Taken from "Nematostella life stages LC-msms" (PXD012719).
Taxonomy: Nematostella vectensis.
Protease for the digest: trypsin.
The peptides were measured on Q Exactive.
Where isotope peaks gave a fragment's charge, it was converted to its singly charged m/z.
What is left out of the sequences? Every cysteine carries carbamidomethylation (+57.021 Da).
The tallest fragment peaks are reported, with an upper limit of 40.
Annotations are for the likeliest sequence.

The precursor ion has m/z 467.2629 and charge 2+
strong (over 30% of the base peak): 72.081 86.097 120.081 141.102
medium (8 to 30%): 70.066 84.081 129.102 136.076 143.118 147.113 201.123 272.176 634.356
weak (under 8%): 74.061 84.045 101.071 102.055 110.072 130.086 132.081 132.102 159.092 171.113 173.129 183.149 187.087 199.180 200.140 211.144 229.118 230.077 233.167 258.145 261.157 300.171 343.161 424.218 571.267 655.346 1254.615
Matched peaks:
* 70.066 = imm P
* 84.081 = imm K-NH3
* 86.097 = imm L/I
* 129.102 = y1-H2O
* 130.086 = y1-NH3
* 136.076 = imm Y
* 147.113 = y1
* 159.092 = imm W
* 183.149 = internal PL-CO
* 211.144 = internal PL
* 261.157 = y2
* 272.176 = a2
* 300.171 = b2
* 424.218 = y3
* 634.356 = y5
Best match: LWPLYNK, 95%
Mods: none
Molecular formula: C47H68N10O10
Monoisotopic mass: 932.5120 Da
Intensity explained: 50%
Cleavages seen: 4 of 6
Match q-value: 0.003
Source protein: Purple acid phosphatase (NEMVEDRAFT_v1g185711, A7S4Y2)
Position in protein: 299-305
Taxon: Nematostella vectensis
Stretches of unproven order: L1-W2, P3-L4